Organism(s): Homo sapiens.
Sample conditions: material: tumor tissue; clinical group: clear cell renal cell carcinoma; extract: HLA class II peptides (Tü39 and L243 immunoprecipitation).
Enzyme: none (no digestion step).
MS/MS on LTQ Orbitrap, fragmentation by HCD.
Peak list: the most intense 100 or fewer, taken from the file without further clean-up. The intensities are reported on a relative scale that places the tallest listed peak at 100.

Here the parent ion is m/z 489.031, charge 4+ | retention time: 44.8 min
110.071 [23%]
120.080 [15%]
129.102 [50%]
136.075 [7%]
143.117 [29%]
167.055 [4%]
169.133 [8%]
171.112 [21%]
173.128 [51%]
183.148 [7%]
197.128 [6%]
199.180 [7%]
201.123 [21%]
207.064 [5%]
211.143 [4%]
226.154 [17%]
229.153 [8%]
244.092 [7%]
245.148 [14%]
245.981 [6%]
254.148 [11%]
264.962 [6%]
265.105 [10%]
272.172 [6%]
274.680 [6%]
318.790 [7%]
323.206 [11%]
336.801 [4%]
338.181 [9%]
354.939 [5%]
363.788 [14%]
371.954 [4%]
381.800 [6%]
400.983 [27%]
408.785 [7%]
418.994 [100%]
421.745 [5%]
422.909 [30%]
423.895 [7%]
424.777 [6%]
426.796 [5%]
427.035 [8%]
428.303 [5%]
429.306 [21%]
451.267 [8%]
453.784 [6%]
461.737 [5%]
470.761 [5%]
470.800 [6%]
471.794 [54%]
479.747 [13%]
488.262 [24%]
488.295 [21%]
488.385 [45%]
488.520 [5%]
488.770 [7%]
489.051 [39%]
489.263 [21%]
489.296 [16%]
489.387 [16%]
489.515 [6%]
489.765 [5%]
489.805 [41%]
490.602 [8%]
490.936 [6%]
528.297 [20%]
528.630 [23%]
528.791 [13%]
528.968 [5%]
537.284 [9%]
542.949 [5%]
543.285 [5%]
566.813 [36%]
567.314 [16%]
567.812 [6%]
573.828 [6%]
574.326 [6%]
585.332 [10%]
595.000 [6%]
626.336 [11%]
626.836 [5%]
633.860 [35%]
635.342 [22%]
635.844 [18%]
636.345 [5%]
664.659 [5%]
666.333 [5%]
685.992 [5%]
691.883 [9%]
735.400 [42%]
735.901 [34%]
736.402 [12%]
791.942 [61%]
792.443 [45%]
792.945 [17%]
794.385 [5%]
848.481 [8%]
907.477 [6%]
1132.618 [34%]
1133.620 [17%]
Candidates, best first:
  VASIISIHPKIQEHQPR	firm
Elemental formula: C87H145N27O24
Calculated monoisotopic mass: 1952.0956 Da
Explained intensity: 37%
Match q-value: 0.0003
Protein: Serine incorporator 3 (SERINC3, Q13530)
Position in protein: 250-266
Taxon: Homo sapiens
Fragment ions: 272.172 = y2, 537.284 = y4, 666.333 = y5, 794.385 = y6, 907.477 = y7, 1132.618 = y9, 566.813 = y9++, 635.342 = y10++, 423.895 = y10+++, 691.883 = y11++, 735.400 = y12++, 791.942 = y13++, 528.297 = y13+++, 848.481 = y14++, 595.000 = y15+++, 171.112 = b2, 626.336 = y10-H2O++, 143.117 = a2, 338.181 = internal SIH, 451.267 = internal ISIH, 110.071 = immonium H, 528.630 = y13+++ isotope, 528.968 = y13+++ 2nd isotope, 567.314 = y9++ isotope, 567.812 = y9++ 2nd isotope, 626.836 = y10-H2O++ isotope, 635.844 = y10++ isotope, 636.345 = y10++ 2nd isotope, 735.901 = y12++ isotope, 736.402 = y12++ 2nd isotope, 792.443 = y13++ isotope, 792.945 = y13++ 2nd isotope, 1133.620 = y9 isotope